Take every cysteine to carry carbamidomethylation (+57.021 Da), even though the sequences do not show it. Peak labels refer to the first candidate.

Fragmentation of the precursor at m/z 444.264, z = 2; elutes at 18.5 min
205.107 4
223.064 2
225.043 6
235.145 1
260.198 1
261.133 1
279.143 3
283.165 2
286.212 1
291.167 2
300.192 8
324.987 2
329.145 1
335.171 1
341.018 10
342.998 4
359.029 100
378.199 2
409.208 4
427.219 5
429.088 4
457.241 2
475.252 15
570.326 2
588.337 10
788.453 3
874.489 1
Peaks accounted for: 475.252 is y5+, 588.337 is y6+, 300.192 is b2+, 788.453 is y7+, 291.167 is y3+, 570.326 is y6-H2O+, 378.199 is y4+, 457.241 is y5-H2O+, 283.165 is b2-NH3+, 329.145 is internal PSGS
Ranking:
1. VK[+72.0211]LPSGSK | 0.75
Precursor neutral mass: 886.513 Da

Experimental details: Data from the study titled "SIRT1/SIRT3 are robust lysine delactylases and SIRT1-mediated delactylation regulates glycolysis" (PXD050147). The analysed material came from Homo sapiens. Digested with trypsin. The mass spectrometer used was Q Exactive HF, with HCD as the fragmentation method.